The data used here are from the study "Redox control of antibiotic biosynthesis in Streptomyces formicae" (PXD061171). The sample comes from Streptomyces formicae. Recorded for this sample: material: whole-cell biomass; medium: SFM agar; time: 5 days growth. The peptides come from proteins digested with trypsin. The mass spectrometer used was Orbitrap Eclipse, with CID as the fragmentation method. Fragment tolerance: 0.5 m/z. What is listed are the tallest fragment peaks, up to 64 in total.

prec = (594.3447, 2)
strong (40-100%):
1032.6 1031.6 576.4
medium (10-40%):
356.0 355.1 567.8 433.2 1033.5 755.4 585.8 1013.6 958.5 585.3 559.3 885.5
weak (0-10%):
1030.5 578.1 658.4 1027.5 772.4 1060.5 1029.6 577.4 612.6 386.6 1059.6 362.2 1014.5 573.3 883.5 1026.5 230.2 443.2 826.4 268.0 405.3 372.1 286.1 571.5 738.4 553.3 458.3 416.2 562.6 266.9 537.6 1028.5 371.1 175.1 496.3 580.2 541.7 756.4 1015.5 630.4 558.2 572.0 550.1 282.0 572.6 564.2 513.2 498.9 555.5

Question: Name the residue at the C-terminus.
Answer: Arginine, i.e. R.

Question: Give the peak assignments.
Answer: 175.1 y1 +R; 416.2 y3 +LQ; 755.4 y6 +PQN; 826.4 y7 +A; 362.2 b1 +(tmtpro)-G; 433.2 b2 +A; 772.4 b5 +PQN; 885.5 b6 +L; 1013.6 b7 +Q; 286.1 y2-NH3; 738.4 y6-NH3; 405.3 a2; 585.3 precursor-H2O++; 756.4 y6 isotope; 1014.5 b7 isotope

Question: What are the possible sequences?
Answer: (tmtpro)-GAPQNLQR
Est. probability: 99%